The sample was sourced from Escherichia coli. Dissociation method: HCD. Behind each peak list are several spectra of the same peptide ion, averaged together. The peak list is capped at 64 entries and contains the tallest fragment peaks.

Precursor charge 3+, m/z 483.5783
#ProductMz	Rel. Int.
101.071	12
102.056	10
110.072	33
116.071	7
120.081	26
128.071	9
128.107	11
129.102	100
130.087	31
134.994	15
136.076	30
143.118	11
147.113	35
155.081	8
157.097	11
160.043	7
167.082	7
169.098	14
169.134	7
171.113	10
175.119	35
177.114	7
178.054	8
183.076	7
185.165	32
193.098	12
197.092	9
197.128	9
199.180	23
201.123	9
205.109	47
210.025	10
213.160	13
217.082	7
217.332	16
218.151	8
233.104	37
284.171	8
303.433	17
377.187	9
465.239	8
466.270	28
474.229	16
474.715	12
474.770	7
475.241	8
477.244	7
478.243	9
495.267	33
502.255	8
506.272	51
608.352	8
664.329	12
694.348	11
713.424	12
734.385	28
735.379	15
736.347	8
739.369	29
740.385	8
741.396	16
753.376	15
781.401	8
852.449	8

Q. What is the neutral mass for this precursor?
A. Taking the proton mass 1.00728 off the m/z and then multiplying by 3 gives 1447.713 Da.

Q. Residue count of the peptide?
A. Residues: 12.

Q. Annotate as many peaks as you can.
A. 129.102 y1-H2O+; 147.113 y1+; 495.267 y4+; 110.072 immonium H; 130.087 y1-NH3+; 120.081 immonium F; 694.348 b6+; 102.056 immonium E; 478.243 y4-NH3+; 608.352 y5+; 502.255 y8++; 284.171 y2+

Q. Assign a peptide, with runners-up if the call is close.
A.
1. TKSETFM[+15.9949]IPNHK - 0.99